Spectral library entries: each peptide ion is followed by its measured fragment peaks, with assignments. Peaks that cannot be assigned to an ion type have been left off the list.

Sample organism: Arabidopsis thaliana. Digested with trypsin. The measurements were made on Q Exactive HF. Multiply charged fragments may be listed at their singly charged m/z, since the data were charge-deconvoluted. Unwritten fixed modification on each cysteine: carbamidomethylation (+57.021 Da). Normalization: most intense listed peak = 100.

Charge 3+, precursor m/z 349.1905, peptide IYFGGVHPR
86.097	100	immonium L/I
110.072	23	immonium H
120.081	63	immonium F
136.076	78	immonium Y
175.119	13	y1
177.103	4	internal FG-CO
205.097	5	internal FG
205.119	6	y3(2+)
237.134	4	internal VH
249.159	22	a2
262.120	7	internal FGG
272.171	25	y2
277.154	3	b2
283.141	27	internal YF-CO
311.139	5	internal YF
351.179	3	internal GGVH
409.230	17	y3
466.738	1	y8(2+)
508.298	3	y4
565.318	12	y5
605.317	2	y6-NH3
622.341	95	y6
769.408	43	y7
Match confidence: 99%

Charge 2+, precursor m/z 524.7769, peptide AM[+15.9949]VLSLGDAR
86.097	81	immonium L/I
155.081	14	b2-CH4SO
173.129	12	internal LS-CO
175.119	17	y1
185.165	26	internal VL-CO
201.123	10	internal LS
213.160	12	internal VL
219.080	100	b2
246.156	46	y2
254.150	6	b3-CH4SO
318.148	51	b3
418.204	14	y4
531.287	11	y5
618.321	66	y6
731.407	55	y7
830.475	58	y8
Match confidence: 99%

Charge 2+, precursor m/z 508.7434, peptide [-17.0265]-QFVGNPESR
72.081	78	immonium V
84.045	8	a1
87.056	6	immonium N
101.071	7	immonium Q
102.056	6	immonium E
120.081	18	immonium F
129.102	15	internal VG-CO
157.097	6	internal VG
158.092	3	y1-NH3
172.071	4	internal GN
175.119	13	y1
231.113	12	a2
244.627	11	y4(2+)
259.108	5	b2
262.151	23	y2
271.140	17	internal VGN
301.648	3	y5(2+)
330.181	14	a3
358.176	23	b3
391.194	3	y3
415.197	7	b4
471.222	4	y4-NH3
488.246	100	y4
602.288	13	y5
642.282	8	y6-NH3
659.310	54	y6
758.373	3	y7
Match confidence: 99%

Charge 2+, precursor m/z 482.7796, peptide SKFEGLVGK
72.081	11	immonium V
84.045	3	immonium E-H2O
84.081	47	immonium K-NH3
86.097	27	immonium L/I
101.108	4	immonium K
102.056	4	immonium E
120.081	11	immonium F
129.102	100	y1-H2O
130.086	11	y1-NH3
147.113	18	y1
186.124	4	y2-H2O
187.108	1	y2-NH3
198.123	5	b2-H2O
199.108	3	b2-NH3
204.134	13	y2
216.134	18	b2
300.157	3	internal EGL
303.204	6	y3
363.202	3	b3
439.262	8	y8(2+)
447.226	6	internal FEGL
473.313	5	y5
602.351	6	y6
749.419	29	y7
964.548	57	prec
Match confidence: 90%

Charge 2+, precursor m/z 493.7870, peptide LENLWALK
84.045	2	immonium E-H2O
84.081	4	immonium K-NH3
86.097	100	immonium L/I
87.056	2	immonium N
102.055	6	immonium E
129.102	8	y1-H2O
130.087	5	y1-NH3
147.113	11	y1
159.092	11	immonium W
200.140	3	internal NL-CO
215.139	48	a2
228.135	4	internal NL
243.134	22	b2
258.123	2	internal WA
260.196	7	y2
272.176	16	internal LW-CO
300.171	10	internal LW
331.234	12	y3
357.177	7	b3
371.207	2	internal LWA
414.214	5	internal NLW
485.251	7	internal NLWA
517.314	12	y4
630.398	6	y5
744.441	32	y6
855.479	2	y7-H2O
856.461	2	y7-NH3
873.482	19	y7
Match confidence: 99%